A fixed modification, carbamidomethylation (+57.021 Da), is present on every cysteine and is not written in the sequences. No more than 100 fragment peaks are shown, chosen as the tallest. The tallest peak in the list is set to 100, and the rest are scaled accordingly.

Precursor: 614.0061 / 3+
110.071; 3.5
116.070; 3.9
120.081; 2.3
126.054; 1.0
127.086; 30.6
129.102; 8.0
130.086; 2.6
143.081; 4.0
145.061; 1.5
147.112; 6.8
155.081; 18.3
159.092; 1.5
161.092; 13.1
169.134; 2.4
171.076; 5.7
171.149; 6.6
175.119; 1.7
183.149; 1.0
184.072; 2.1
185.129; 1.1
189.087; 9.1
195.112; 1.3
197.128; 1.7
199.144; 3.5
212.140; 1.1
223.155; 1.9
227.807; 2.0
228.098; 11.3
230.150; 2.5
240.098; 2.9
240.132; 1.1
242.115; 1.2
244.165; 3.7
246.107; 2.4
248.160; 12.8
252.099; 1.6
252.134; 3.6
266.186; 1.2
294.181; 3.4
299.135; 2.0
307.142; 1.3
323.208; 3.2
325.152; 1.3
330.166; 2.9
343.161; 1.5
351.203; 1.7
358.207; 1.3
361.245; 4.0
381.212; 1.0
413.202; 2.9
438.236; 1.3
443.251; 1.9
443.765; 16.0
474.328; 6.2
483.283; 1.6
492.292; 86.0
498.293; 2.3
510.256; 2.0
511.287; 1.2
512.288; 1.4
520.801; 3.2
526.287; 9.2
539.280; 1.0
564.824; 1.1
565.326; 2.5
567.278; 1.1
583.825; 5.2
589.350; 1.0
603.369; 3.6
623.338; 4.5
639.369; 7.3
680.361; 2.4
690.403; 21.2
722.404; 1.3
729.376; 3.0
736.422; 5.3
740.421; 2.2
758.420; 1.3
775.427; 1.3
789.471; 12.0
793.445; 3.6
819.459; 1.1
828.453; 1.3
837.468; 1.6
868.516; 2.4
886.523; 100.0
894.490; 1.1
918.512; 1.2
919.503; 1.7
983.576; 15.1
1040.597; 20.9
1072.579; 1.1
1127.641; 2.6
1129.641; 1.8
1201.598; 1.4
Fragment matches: {"y1 +K": 147.112, "y2 +P": 244.165, "y3 +N": 358.207, "y6 +EEL": 729.376, "b2 +VV": 199.144, "y1-H2O": 129.102, "y1-NH3": 130.086, "b9-NH3": 894.490, "a2": 171.149}
Candidate peptides:
1) VVIAEKEAATVEELNPK, probability 90%
Mods: none | Precursor error: -1.3 ppm | Matched intensity: 6% | Observed mass: 1838.996 Da

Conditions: Species of origin: Mus musculus. enzyme=trypsin. Instrument: Orbitrap Exploris 480, HCD.